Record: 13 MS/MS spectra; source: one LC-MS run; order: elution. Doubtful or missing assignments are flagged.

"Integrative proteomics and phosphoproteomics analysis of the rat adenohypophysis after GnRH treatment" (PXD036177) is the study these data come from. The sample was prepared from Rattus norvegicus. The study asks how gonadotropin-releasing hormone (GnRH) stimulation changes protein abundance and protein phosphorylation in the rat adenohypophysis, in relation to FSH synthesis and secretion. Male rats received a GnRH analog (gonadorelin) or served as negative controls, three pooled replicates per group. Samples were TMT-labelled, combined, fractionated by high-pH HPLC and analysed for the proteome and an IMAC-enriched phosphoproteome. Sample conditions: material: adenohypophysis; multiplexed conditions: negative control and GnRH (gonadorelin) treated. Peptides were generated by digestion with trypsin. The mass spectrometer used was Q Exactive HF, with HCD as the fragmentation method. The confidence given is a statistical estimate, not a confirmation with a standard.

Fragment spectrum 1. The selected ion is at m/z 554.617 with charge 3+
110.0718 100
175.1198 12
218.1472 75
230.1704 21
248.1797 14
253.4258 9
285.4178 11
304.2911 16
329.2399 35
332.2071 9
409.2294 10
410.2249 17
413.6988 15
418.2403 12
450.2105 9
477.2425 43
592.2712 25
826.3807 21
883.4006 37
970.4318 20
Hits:
#1 [+229.1629]-VPQHSGPHDTSGGR isolated at M+1 (confidence 99%)
Calculated mass: 1659.8280 Da; Taxon: Rattus norvegicus
Annotation:
imm(H) 110.0718
y5 477.2425
y9 883.4006
b1 329.2399
y6 592.2712
whole tag 230.1704
y8 826.3807
y10 970.4318
y8++ 413.6988
y1 175.1198
b6++ 418.2403
b6-H2O++ 409.2294
internal PQHS 450.2105

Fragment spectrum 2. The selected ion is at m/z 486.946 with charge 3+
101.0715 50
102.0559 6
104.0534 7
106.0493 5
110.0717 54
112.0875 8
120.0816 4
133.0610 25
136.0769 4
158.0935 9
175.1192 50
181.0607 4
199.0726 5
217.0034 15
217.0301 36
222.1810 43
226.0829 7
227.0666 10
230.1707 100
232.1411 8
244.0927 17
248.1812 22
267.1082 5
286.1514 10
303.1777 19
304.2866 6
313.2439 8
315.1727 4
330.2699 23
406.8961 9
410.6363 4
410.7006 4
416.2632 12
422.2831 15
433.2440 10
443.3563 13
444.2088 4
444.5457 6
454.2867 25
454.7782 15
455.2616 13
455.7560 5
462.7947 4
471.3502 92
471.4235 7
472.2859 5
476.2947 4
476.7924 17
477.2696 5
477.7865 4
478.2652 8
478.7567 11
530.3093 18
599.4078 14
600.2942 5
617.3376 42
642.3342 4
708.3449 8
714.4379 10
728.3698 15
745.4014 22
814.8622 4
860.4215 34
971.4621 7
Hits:
#1 K[+229.1629]LQDQSNIQR (confidence 95%)
Calculated mass: 1457.8153 Da
Annotation:
whole tag 230.1707
b2 471.3502
y1 175.1192
imm(Q) 101.0715
y5 617.3376
y7 860.4215
a1 330.2699
y6 745.4014
y2 303.1777
y4 530.3093
y6-NH3 728.3698
b3 599.4078
a2 443.3563
y3 416.2632
b4 714.4379
y2-NH3 286.1514
y1-NH3 158.0935
imm(R-NH3) 112.0875
y8-NH3 971.4621

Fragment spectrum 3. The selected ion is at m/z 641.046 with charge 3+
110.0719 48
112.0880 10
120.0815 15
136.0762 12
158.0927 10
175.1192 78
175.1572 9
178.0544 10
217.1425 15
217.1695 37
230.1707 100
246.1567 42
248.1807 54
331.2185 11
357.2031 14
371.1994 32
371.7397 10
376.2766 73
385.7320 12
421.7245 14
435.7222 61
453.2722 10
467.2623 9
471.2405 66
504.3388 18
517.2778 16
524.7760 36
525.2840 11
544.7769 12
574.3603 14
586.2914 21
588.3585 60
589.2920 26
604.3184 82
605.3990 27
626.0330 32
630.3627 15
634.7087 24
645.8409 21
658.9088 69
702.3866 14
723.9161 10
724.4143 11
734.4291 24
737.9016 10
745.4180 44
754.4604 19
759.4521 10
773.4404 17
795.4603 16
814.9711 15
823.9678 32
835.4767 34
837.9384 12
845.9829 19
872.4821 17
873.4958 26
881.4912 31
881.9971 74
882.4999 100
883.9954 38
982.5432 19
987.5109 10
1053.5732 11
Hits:
#1 [+229.1629]-TGTDLTK[+229.1629]PSSVTVR isolated at M+1 (confidence 98%)
Calculated mass: 1919.1093 Da; Taxon: Rattus norvegicus
Annotation:
whole tag 230.1707
b4 604.3184
y1 175.1192
y10++ 658.9088
b7++ 588.3585
y7 745.4180
b12++ 823.9678
b13++ 873.4958
prec-H2O+++ 634.7087
b11++ 773.4404
y13++ 795.4603
y6-H2O 630.3627
b12-H2O++ 814.9711
b1 331.2185
b10++ 13C 724.4143
y1-NH3 158.0927
imm(R-NH3) 112.0880
b10++ 723.9161

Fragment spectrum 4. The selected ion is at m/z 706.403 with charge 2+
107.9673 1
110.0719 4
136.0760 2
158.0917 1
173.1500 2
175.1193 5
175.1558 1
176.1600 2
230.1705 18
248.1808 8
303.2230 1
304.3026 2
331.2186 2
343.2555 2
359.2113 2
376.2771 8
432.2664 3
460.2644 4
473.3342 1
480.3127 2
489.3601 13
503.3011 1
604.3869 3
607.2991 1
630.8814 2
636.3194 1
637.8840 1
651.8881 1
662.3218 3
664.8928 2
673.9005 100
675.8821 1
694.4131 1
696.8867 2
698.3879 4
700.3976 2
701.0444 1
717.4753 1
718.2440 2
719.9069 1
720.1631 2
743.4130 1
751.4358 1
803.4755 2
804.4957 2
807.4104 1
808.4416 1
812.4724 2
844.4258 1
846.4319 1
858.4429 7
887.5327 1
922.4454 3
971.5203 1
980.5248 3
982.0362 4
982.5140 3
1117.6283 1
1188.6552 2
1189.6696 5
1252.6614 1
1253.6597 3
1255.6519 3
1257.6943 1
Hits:
#1 [+229.1629]-TEM[+15.9949]SIDLK[+229.1629] isolated at M+1 (confidence 99%)
Calculated mass: 1409.7842 Da
Annotation:
prec-CH4SO++ 673.9005
whole tag 230.1705
y2 489.3601
y1 376.2771
b6-CH4SO 858.4429
b2 460.2644
b6 922.4454
a2 432.2664
y3 604.3869
y5 804.4957
b1 331.2186
prec-H2O++ 696.8867
y4 717.4753
b5-CH4SO 743.4130
b3 607.2991
a1 303.2230
b5 807.4104

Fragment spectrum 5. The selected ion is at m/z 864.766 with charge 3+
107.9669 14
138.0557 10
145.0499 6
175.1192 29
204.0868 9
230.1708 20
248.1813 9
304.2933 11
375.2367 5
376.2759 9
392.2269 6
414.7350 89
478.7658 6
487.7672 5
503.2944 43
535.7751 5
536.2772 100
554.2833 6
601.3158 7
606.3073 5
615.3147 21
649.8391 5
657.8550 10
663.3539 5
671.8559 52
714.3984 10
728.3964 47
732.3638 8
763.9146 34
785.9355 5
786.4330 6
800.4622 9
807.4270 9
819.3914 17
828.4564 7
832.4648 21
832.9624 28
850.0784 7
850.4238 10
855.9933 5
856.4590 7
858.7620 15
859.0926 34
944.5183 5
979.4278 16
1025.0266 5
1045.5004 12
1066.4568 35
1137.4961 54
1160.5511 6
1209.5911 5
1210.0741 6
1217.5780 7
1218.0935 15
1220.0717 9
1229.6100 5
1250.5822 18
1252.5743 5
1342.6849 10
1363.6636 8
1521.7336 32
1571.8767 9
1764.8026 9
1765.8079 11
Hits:
#1 [+229.1629]-MVRPN[+0.9840]QDGTLIASC[+57.0215]SNDQTVR (confidence 95%)
Calculated mass: 2591.2635 Da; Taxon: Rattus norvegicus
Annotation:
b7++ 536.2772
b5++ 414.7350
y10 1137.4961
b10++ 671.8559
b11++ 728.3964
y4 503.2944
y9 1066.4568
prec-NH3+++ 859.0926
b12++ 763.9146
y14 1521.7336
y1 175.1192
b9++ 615.3147
whole tag 230.1708
y11 1250.5822
y7 819.3914
y8 979.4278
prec-H2O+++ 858.7620
b17++ 1045.5004
y16 13C 1765.8079
b10 1342.6849
b13++ 807.4270
y16 1764.8026
a5 800.4622
y6 732.3638
y12 1363.6636
b5 828.4564
b6++ 478.7658
y3 375.2367
b9-H2O++ 606.3073
b20++ 1209.5911
b9 1229.6100

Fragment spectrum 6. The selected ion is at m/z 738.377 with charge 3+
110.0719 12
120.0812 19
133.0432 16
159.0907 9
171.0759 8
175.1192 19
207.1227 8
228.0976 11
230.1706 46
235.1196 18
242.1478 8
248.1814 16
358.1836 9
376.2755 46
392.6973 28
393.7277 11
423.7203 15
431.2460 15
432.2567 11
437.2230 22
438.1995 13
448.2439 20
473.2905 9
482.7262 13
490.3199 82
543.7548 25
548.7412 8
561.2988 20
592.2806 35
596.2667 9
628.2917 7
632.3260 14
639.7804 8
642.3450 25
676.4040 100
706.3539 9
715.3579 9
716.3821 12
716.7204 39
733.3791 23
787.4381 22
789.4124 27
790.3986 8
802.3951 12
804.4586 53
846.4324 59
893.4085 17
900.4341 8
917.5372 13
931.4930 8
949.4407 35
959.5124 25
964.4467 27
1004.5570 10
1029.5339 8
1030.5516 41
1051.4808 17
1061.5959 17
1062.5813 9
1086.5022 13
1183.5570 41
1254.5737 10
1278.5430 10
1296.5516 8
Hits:
#1 [+229.1629]-M[+15.9949]APSTC[+57.0215]ASTGSLQWNK[+229.1629] (confidence 75%)
Annotation:
y3 676.4040
y2 490.3199
y4 804.4586
whole tag 230.1706
y1 376.2755
b7 964.4467
b5 733.3791
y4-NH3 787.4381
b2 448.2439
b6 893.4085
y7 1061.5959
b8 1051.4808
imm(C(cam)) 133.0432
b4 632.3260
y5 917.5372
y6 1004.5570
b5-H2O 715.3579
y2-NH3 473.2905
imm(W) 159.0907

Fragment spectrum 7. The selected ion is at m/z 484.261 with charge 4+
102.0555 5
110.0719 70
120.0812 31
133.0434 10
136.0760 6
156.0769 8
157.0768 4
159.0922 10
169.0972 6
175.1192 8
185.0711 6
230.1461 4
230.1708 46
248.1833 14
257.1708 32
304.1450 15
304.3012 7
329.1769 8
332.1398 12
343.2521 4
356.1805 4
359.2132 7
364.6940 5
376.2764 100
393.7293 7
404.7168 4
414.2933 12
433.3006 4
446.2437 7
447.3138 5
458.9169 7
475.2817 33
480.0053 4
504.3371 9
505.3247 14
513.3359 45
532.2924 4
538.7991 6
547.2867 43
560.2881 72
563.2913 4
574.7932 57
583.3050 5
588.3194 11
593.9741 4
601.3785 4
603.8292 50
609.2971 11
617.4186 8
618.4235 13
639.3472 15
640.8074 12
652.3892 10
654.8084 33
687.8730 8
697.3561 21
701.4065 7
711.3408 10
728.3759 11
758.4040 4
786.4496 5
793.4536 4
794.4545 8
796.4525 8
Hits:
#1 [+229.1629]-ESNPALGIDC[+57.0215]LHK[+229.1629] and a sodium ion in place of a proton (+21.982 Da), position not fixed by the fragments (confidence 90%)
Taxon: Rattus norvegicus
Annotation:
y1 376.2764
b3 560.2881
imm(H) 110.0719
y8++ 603.8292
whole tag 230.1708
y2 513.3359
y7++ 547.2867
y2++ 257.1708
y9++ 639.3472
b5 728.3759
imm(C(cam)) 133.0434
y10++ 687.8730
b2 446.2437
y4++ 393.7293
b1 359.2132
y10+++ 458.9169
internal PA 169.0972
y4 786.4496
imm(E) 102.0555
a3 532.2924
prec-NH3++++ 480.0053

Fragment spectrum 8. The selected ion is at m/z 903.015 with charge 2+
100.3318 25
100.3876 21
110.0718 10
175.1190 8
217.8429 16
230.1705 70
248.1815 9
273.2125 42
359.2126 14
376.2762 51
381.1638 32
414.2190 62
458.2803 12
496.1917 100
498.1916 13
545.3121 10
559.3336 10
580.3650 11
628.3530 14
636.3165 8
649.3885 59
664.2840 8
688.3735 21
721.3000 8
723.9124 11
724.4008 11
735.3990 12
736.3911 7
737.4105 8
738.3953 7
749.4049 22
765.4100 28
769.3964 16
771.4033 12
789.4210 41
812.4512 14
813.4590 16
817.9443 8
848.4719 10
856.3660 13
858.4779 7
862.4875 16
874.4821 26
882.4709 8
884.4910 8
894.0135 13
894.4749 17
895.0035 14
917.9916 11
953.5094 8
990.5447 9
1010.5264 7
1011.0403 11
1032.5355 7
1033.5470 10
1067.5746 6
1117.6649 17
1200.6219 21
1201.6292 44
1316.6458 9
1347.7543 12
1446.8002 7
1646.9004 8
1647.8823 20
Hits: no reliable match

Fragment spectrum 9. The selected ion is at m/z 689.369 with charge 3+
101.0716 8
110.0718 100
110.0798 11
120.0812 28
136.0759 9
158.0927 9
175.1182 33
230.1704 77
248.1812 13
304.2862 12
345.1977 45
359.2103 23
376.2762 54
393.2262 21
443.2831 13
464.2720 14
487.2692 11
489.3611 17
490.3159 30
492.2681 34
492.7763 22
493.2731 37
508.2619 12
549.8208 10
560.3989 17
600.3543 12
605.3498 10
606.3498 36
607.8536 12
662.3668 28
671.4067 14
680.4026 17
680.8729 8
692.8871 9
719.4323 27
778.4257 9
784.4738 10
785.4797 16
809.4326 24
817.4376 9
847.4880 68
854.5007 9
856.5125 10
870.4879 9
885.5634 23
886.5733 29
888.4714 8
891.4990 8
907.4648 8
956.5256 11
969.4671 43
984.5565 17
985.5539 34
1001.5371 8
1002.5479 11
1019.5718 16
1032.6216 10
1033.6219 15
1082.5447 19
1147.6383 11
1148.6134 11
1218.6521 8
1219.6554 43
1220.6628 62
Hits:
#1 [+229.1629]-AAAYLQHLC[+57.0215]FGDNK[+229.1629] (confidence 99%)
Calculated mass: 2065.0821 Da
Annotation:
imm(H) 110.0718
whole tag 230.1704
b6 847.4880
y1 376.2762
y6 969.4671
b4 606.3498
y2 490.3159
y4 662.3668
imm(F) 120.0812
b5 719.4323
y5 809.4326
b7++ 492.7763
y7 1082.5447
b7 984.5565
b3 443.2831
y3 605.3498
imm(Y) 136.0759
imm(Q) 101.0716

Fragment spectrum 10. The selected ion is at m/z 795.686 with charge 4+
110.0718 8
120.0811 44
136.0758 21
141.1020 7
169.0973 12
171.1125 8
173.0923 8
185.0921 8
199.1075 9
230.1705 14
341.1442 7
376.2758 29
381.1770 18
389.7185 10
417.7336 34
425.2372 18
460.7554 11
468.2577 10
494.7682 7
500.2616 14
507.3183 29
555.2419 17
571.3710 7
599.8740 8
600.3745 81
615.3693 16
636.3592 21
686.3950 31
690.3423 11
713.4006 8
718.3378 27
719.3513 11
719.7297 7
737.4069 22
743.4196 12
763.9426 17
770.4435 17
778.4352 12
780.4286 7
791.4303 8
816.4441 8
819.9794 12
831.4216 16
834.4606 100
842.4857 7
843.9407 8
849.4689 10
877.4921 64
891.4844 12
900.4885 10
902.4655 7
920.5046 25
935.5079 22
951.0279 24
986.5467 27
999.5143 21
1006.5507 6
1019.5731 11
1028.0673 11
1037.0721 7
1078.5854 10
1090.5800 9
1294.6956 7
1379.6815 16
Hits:
#1 [+229.1629]-DLLN[+0.9840]GVK[+229.1629]PQDVDFATTATPTEMK[+229.1629] (confidence 98%)
Calculated mass: 3178.7040 Da
Annotation:
y5 834.4606
b7++ 600.3745
b12++ 877.4921
imm(F) 120.0811
y5++ 417.7336
b4 686.3950
y2 507.3183
y1 376.2758
b14++ 986.5467
b13++ 951.0279
y6 935.5079
y4 737.4069
y3 636.3592
b10++ 770.4435
internal PQDVD 555.2419
whole tag 230.1705
b5 743.4196
b11++ 819.9794
b15-H2O++ 1028.0673
y6++ 468.2577
b16-H2O++ 1078.5854
internal TP 199.1075
y5-H2O 816.4441
internal AT 173.0923
prec-NH3++++ 791.4303
internal TP-CO 171.1125
b6 842.4857
b3 571.3710
b15++ 1037.0721
internal PQD 341.1442
y7-H2O++ 494.7682
y7 1006.5507

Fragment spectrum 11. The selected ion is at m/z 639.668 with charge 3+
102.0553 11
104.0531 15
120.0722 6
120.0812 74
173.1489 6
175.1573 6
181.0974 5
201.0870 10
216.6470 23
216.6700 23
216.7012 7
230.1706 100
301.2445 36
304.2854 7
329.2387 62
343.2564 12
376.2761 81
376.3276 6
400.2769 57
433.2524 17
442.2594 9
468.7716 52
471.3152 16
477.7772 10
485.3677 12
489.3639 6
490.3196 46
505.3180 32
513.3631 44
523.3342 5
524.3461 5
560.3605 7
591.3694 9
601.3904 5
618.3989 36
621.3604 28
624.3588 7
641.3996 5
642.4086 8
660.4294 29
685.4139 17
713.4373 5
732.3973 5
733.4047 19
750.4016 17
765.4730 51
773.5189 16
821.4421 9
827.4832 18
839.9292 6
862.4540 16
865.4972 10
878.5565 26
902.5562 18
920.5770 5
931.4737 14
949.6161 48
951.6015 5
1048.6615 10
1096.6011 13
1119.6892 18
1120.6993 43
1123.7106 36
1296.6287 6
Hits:
#1 [+229.1629]-IQFN[+0.9840]ESFAEMNK[+229.1629] (confidence 98%)
Calculated mass: 1915.9755 Da; Taxon: Rattus norvegicus
Annotation:
whole tag 230.1706
y1 376.2761
imm(F) 120.0812
y2 490.3196
y3 621.3604
b4 733.4047
y4 750.4016
b2 471.3152
b5 862.4540
imm(M) 104.0531
b6-H2O 931.4737
b1 343.2564
imm(E) 102.0553
y5 821.4421
b9 1296.6287
y4-H2O 732.3973

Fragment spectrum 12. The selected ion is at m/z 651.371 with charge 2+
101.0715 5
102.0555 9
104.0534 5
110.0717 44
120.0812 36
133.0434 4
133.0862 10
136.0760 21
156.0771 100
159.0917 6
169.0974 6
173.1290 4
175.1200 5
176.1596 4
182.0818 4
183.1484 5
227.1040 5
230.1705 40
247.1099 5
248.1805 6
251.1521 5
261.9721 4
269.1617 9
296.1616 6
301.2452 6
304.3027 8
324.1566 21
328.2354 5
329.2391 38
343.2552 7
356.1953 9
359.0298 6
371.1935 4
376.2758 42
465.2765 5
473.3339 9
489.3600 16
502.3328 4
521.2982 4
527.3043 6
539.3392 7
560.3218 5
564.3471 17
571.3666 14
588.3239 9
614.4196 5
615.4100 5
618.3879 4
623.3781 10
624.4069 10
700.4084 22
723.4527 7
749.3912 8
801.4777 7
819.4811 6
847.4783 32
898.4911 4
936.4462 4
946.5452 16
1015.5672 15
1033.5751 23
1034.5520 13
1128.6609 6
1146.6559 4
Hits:
#1 [+229.1629]-LLDEFVSLH (confidence 99%)
Calculated mass: 1300.7230 Da; Taxon: Rattus norvegicus
Annotation:
y1 156.0771
imm(H) 110.0717
whole tag 230.1705
imm(F) 120.0812
b5 847.4783
b7 1033.5751
b4 700.4084
b6 946.5452
b7-H2O 1015.5672
b3 571.3666
y2 269.1617
imm(E) 102.0555
y3 356.1953
b1 343.2552
b8-H2O 1128.6609
a5 819.4811
y2-H2O 251.1521
b8 1146.6559

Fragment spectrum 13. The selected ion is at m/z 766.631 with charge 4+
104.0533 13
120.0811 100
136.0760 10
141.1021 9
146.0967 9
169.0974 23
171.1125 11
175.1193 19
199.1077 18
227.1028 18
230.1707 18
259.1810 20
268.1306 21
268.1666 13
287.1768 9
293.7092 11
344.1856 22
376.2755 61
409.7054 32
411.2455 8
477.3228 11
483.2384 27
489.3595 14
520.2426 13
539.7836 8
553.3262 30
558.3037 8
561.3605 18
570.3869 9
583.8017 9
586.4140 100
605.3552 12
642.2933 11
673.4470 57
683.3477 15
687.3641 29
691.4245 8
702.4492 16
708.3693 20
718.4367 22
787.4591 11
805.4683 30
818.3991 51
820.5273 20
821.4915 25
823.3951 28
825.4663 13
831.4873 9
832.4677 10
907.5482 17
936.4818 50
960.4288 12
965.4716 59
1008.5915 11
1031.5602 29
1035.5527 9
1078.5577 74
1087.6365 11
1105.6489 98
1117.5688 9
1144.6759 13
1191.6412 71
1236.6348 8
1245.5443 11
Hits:
#1 [+229.1629]-LN[+0.9840]FLSPELPAVAEFSTNETMGHSADR (confidence 60%)
Annotation:
imm(F) 120.0811
b5 805.4683
b7 1031.5602
b4 718.4367
y1 175.1193
whole tag 230.1707
imm(M) 104.0533
b3 605.3552
y18++ 960.4288
b5-H2O 787.4591
y6 642.2933